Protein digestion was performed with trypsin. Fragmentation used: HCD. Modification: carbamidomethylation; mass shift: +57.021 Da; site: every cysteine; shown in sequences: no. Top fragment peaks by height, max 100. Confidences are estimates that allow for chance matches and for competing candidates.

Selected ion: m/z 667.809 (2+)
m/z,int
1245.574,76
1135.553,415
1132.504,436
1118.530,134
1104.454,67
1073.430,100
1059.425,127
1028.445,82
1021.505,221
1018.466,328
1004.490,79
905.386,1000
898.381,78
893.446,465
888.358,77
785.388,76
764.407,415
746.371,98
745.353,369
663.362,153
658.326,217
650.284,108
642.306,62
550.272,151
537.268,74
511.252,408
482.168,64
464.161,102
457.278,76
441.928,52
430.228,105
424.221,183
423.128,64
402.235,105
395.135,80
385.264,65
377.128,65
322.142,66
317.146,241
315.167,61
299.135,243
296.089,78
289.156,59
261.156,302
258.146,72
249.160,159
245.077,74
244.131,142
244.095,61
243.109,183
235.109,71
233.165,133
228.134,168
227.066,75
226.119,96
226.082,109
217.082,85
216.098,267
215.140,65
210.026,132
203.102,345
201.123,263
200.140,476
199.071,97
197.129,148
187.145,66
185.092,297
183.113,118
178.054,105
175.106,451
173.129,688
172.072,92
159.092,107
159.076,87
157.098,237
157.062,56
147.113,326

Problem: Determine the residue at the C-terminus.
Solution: Lysine, written K.

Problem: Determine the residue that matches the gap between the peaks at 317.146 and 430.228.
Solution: A gap of 113.082 fits leucine or isoleucine (L/I), residue mass 113.084.

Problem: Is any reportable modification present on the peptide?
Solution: None.

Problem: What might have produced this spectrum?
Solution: TTNICSFSYNK - confident

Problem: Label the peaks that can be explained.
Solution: y7 (905.386); internal NI-28 (200.140); a2 (175.106); y9 (1132.504); y4 (511.252); y6 (745.353); b2 (203.102); y8 (1018.466); y1 (147.113); y2 (261.156); b2-18 (185.092); internal TN (216.098); b3-18 (299.135); b3 (317.146); y5 (658.326); y3 (424.221); internal NI (228.134); y2-17 (244.131); a4 (402.235); b4 (430.228); y7-17 (888.358); internal SF (235.109); internal SFS (322.142); internal CSFS (482.168); a3 (289.156)
Likely also present: TVNQETLNNFR (2+), giving b2 (201.123); b3 (315.167); y4 (550.272); y5 (663.362); y6 (764.407); y7 (893.446); y8 (1021.505); y9 (1135.553)